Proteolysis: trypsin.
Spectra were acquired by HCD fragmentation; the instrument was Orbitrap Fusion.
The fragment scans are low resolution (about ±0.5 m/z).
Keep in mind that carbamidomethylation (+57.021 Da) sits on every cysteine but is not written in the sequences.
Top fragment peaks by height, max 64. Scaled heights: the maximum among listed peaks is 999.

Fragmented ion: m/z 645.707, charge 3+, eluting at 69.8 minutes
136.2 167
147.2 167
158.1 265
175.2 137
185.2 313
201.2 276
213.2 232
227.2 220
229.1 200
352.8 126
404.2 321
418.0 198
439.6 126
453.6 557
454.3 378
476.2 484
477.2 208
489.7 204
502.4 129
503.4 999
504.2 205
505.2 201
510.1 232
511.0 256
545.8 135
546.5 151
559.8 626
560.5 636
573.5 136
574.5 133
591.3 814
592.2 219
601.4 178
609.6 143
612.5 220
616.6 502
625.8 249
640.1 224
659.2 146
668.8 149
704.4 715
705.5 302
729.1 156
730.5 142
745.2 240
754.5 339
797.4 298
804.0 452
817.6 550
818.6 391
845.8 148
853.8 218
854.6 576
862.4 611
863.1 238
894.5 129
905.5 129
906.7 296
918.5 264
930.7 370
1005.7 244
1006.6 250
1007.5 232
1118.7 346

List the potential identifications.
- LVEHGRDVVILLDSITR: 99%

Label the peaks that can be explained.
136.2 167 ?
147.2 167 ?
158.1 265 y1-NH3
175.2 137 y1
185.2 313 a2
201.2 276 ?
213.2 232 b2
227.2 220 ?
229.1 200 ?
352.8 126 y6^2+
404.2 321 b7^2+
418.0 198 ?
439.6 126 ?
453.6 557 b8^2+
454.3 378 ?
476.2 484 y4
477.2 208 y4 iso1
489.7 204 ?
502.4 129 ?
503.4 999 b9^2+
504.2 205 ?
505.2 201 ?
510.1 232 ?
511.0 256 ?
545.8 135 ?
546.5 151 ?
559.8 626 b10^2+
560.5 636 ?
573.5 136 ?
574.5 133 ?
591.3 814 y5
592.2 219 y5 iso1
601.4 178 ?
609.6 143 ?
612.5 220 ?
616.6 502 b11^2+
625.8 249 ?
640.1 224 precursor-H2O^3+
659.2 146 ?
668.8 149 ?
704.4 715 y6
705.5 302 y6 iso1
729.1 156 y13^2+
730.5 142 b13^2+
745.2 240 ?
754.5 339 ?
797.4 298 y14^2+
804.0 452 ?
817.6 550 y7
818.6 391 ?
845.8 148 ?
853.8 218 ?
854.6 576 ?
862.4 611 y15^2+
863.1 238 ?
894.5 129 ?
905.5 129 ?
906.7 296 ?
918.5 264 ?
930.7 370 y8
1005.7 244 b9
1006.6 250 ?
1007.5 232 ?
1118.7 346 b10

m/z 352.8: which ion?
The m/z 352.8 peak is y6^2+, meaning the last 6 residues (LDSITR), charge 2+.